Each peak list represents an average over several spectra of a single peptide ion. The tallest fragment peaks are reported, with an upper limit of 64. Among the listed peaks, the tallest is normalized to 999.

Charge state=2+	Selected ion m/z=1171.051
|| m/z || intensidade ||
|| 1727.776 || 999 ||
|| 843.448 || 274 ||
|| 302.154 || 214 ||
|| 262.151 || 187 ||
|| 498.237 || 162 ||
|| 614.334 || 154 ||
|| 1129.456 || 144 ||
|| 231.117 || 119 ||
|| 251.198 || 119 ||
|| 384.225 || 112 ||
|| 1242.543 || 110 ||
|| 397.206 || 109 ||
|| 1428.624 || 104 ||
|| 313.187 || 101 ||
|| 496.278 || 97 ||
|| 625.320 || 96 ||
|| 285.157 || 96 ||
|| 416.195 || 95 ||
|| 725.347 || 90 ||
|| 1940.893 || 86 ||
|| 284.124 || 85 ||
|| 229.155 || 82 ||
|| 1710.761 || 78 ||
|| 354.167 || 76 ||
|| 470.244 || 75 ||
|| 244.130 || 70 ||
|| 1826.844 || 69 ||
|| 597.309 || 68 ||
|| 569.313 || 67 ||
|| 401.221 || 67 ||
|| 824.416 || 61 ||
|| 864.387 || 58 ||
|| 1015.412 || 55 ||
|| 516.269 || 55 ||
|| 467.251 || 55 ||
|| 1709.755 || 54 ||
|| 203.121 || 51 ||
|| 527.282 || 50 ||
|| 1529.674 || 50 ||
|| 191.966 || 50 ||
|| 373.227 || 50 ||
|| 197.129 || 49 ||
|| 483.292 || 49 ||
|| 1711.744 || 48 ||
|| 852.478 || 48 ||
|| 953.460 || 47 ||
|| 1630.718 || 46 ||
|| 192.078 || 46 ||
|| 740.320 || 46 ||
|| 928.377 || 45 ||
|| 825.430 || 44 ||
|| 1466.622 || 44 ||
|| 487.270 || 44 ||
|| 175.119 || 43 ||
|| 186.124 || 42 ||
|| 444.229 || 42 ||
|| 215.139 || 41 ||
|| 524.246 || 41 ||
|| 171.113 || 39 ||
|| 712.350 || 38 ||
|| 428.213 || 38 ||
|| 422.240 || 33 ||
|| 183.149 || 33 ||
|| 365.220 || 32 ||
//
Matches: {"VMAVNVPTTWINSGMSEFDSR": 0.99}
Mods: none
Chemical formula: C101H157N27O33S2
Explained intensity: 63%
Cleavages seen: 16 of 20
Peak labels: int AV at 171.113, y1 at 175.119, int VP at 197.129, a2 at 203.121, b2 at 231.117, y2 at 262.151, int AVN at 285.157, b3 at 302.154, int VNV at 313.187, a4 at 373.227, int AVNV at 384.225, b4 at 401.221, int MAVN at 416.195, b5-NH3 at 498.237, y4 at 524.246, b6-NH3 at 597.309, b6 at 614.334, y6 at 740.320, y15^2+ at 864.387, y8 at 928.377, y9 at 1015.412, y10 at 1129.456, y11 at 1242.543, y12 at 1428.624, y13 at 1529.674, y14 at 1630.718, y15-H2O at 1709.755, y15-NH3 at 1710.761, y15-NH3 13C at 1711.744, y15 at 1727.776, y16 at 1826.844, y17 at 1940.893

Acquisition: The sample was taken from Escherichia coli. Fragmentation: HCD.